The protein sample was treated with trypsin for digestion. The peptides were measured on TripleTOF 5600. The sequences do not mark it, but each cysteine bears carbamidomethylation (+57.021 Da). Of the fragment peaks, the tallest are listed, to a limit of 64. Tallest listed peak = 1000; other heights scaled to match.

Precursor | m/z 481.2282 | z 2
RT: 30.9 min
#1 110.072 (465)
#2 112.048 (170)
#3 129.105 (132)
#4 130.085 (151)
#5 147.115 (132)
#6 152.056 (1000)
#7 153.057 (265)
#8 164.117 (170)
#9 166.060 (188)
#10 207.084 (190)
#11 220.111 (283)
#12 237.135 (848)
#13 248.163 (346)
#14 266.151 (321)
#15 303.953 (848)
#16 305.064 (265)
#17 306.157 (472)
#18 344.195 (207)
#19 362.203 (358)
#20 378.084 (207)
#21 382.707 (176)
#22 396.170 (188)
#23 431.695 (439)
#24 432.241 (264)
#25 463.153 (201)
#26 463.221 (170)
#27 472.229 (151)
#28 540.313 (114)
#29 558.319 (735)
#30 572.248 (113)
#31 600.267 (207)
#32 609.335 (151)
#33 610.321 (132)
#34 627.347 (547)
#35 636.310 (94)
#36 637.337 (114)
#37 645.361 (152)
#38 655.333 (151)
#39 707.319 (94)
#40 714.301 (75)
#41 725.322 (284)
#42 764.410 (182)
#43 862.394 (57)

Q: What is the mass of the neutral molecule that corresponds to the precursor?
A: Evaluating 2 × (m/z − 1.00728) gives 960.442 Da.

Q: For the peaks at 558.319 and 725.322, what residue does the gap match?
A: Spacing 167.003 -> serine (S) with phosphorylation, residue mass 166.998.

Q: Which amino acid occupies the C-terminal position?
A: Lysine (K).

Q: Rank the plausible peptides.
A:
1. VHS[Phospho]PVNTK (secure)

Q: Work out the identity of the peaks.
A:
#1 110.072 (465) imm. H
#2 112.048 (170) n/a
#3 129.105 (132) n/a
#4 130.085 (151) y1-NH3+
#5 147.115 (132) y1+
#6 152.056 (1000) n/a
#7 153.057 (265) n/a
#8 164.117 (170) n/a
#9 166.060 (188) n/a
#10 207.084 (190) n/a
#11 220.111 (283) n/a
#12 237.135 (848) b2+
#13 248.163 (346) y2+
#14 266.151 (321) n/a
#15 303.953 (848) n/a
#16 305.064 (265) int HS[Phospho]
#17 306.157 (472) b3-H3PO4+
#18 344.195 (207) y3-H2O+
#19 362.203 (358) y3+
#20 378.084 (207) n/a
#21 382.707 (176) y7-H3PO4++
#22 396.170 (188) n/a
#23 431.695 (439) y7++
#24 432.241 (264) prec-H3PO4++
#25 463.153 (201) n/a
#26 463.221 (170) n/a
#27 472.229 (151) prec-H2O++
#28 540.313 (114) y5-H2O+
#29 558.319 (735) y5+
#30 572.248 (113) n/a
#31 600.267 (207) n/a
#32 609.335 (151) n/a
#33 610.321 (132) n/a
#34 627.347 (547) y6-H3PO4+
#35 636.310 (94) n/a
#36 637.337 (114) n/a
#37 645.361 (152) n/a
#38 655.333 (151) n/a
#39 707.319 (94) y6-H2O+
#40 714.301 (75) b6+
#41 725.322 (284) y6+
#42 764.410 (182) y7-H3PO4+
#43 862.394 (57) y7+

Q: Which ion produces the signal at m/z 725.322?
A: The ion observed at m/z 725.322 is y6+. It represents the last 6 residues (SPVNTK), charge 1+.

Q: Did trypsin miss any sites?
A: There are none.

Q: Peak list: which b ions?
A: b2 and b6.